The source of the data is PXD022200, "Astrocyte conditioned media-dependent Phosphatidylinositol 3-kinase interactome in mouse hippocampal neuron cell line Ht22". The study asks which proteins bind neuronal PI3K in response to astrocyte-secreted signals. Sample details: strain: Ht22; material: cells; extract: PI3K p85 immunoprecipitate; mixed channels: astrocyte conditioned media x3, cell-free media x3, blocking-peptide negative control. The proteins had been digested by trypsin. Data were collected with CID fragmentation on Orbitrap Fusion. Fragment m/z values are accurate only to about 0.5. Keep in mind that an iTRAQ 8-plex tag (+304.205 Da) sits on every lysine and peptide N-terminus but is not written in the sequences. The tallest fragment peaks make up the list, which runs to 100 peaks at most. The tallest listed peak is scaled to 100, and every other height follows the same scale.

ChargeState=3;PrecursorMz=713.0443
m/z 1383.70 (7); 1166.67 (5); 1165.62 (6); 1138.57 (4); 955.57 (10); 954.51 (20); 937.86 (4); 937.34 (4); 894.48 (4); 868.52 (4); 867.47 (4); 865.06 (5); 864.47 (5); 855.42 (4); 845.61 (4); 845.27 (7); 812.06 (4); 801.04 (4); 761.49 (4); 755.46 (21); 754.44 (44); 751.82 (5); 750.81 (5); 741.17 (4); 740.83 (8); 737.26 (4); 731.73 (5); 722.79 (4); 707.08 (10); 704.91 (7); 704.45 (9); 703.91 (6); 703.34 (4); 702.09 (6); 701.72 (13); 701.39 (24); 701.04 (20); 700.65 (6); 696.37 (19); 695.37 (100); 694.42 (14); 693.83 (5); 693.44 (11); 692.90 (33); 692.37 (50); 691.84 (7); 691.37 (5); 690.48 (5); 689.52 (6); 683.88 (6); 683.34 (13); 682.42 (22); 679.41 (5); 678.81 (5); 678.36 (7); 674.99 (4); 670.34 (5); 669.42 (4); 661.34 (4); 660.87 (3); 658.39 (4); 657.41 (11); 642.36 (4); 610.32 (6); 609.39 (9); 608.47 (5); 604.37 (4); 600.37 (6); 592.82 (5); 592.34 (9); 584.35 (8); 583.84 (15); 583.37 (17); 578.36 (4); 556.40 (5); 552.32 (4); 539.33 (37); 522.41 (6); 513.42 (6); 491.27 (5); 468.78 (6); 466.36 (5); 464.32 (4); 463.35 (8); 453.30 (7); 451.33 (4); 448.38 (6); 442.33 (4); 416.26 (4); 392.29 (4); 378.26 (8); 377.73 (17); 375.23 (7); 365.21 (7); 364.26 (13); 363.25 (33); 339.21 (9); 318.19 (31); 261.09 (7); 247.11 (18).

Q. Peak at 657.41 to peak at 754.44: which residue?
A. They sit 97.03 apart, and that matches proline (P) (residue mass 97.05).

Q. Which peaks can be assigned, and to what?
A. y4 = 416.26 | y6 = 600.37 | y7 = 657.41 | y8 = 754.44 | y8++ = 377.73 | y9 = 855.42 | b1 = 392.29 | b6 = 867.47 | b7 = 954.51 | b9 = 1138.57 | b12 = 1383.70 | b12++ = 692.37 | b13++ = 740.83 | y6-NH3 or y13-H2O++ = 583.37 | b3 or y13++ = 592.34 | precursor-H2O+++ = 707.08 | y7 isotope = 658.39 | y8 isotope = 755.46 | b7 isotope = 955.57

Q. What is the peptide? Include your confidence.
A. SLSTSSSPSSGTPGPSGLAR (near certain, 99%)